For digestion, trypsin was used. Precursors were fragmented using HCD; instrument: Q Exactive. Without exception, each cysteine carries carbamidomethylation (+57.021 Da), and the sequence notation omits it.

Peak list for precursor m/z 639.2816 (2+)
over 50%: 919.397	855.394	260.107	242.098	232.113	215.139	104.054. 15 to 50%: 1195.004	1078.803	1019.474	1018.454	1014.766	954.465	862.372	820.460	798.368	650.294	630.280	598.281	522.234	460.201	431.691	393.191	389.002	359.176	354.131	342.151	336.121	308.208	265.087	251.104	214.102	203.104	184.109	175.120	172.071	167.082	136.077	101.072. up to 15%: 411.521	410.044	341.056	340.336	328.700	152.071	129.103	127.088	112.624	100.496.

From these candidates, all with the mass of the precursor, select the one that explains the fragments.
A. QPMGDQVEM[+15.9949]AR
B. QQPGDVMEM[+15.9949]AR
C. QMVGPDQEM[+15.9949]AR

Option C, QMVGPDQEM[+15.9949]AR. A count of matched b and y ions gives 3 for A, 3 for B and 11 for C.

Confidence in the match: 0.99
Peaks accounted for: a1 (101.072) | immonium M (104.054) | y1 (175.120) | a2 (232.113) | b2-H2O (242.098) | b2 (260.107) | b3-NH3 (342.151) | b3 (359.176) | y3 (393.191) | y7^2+ (431.691) | y8^2+ (460.201) | y4 (522.234) | precursor-H2O^2+ (630.280) | y5 (650.294) | y8-CH4SO (855.394) | y7 (862.372) | y8 (919.397) | y9-CH4SO (954.465) | y9 (1018.454)